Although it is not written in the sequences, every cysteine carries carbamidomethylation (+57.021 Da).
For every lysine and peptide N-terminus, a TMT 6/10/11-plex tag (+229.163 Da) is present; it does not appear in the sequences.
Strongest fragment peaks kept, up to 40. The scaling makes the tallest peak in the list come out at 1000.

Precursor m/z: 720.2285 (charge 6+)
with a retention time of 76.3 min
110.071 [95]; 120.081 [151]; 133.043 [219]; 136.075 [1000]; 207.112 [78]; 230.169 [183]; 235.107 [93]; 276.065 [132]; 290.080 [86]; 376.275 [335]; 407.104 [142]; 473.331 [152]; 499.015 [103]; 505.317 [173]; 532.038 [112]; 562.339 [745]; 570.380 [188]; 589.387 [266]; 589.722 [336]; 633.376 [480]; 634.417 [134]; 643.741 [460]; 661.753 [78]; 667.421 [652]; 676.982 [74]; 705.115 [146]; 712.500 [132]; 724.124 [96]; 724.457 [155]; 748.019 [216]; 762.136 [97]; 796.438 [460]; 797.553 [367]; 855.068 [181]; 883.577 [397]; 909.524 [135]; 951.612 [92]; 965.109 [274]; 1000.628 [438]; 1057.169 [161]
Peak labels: immonium Y (136.075), y3 (562.339), b13 3+ (667.421), y4 (633.376), b12 3+ (643.741), y5 (796.438), b13 2+ (1000.628), b11 2+ (883.577), b9 2+ (797.553), b11 3+ M+1 (589.722), y1 (376.275), b12 2+ (965.109), b11 3+ (589.387), immonium C(cam) (133.043), b8 2+ (748.019), b10 3+ (570.380), cleaved tag (230.169), b10 2+ (855.068), y2 (505.317), b14 2+ (1057.169), b15 3+ M+1 (724.457), b14 3+ (705.115), internal-MCD (407.104), y6 (909.524), b7 2+ (712.500), internal-CD (276.065), b9 3+ (532.038), b8 3+ (499.015), b17 3+ (762.136), b15 3+ (724.124), internal-YA (235.107), internal-CE (290.080), internal-YA-CO (207.112), b6 2+ (676.982)
Candidates, best first: {"VKKPVIAAVN(deam)GYALGGGCELAMMCDIIYAGEK": 0.98}
Chemical formula: C181[13C]16H323N41[15N]4O53S4
Calculated monoisotopic mass: 4315.3264 Da
Error: +0.2 ppm
Share of listed intensity explained: 93%
Protein: Enoyl-CoA hydratase, mitochondrial (Echs1, Q8BH95)

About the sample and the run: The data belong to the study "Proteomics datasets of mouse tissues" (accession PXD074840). The sample material stems from Mus musculus. Sample details: strain: C57BL/6N; sex: male and female mixed in TMT set. The protein sample was treated with trypsin for digestion. Spectra were recorded on Orbitrap Exploris 240 using HCD fragmentation.